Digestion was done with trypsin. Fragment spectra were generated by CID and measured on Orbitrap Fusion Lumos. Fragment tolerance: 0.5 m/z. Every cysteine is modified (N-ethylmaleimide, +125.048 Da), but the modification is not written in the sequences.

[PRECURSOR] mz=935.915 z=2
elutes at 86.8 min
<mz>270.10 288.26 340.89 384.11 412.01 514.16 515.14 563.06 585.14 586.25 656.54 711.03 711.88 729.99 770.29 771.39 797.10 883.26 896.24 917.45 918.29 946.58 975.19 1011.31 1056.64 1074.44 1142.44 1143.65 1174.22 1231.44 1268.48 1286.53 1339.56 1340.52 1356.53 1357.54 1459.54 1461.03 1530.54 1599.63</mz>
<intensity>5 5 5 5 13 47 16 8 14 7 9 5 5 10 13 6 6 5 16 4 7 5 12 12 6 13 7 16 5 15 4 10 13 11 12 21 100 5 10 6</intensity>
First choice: PGDAAPMGYDFWYQPR (firm)
PTMs: none | Chemical formula: C87H115N21O24S | Theoretical neutral mass: 1869.8145 Da | Explained intensity: 44% | Cleavages seen: 8 of 15 | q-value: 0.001 | Protein: Methanethiol oxidase (Selenbp1, P17563) | Residues: 180-195 | Organism: Mus musculus | Residues the ladder does not order: P1-D3, P6-M7, G8-Y9, F11-W12, Y13-Q14, P15-R16
Assignments: y11 = 1459.54; y6 = 896.24; y9 = 1231.44; b5 = 412.01; b10 = 975.19; y7 = 1011.31; y12 = 1530.54; y11++ = 729.99; y4 = 563.06; b14 = 1599.63; a5 = 384.11; b4 = 340.89; b3 = 270.10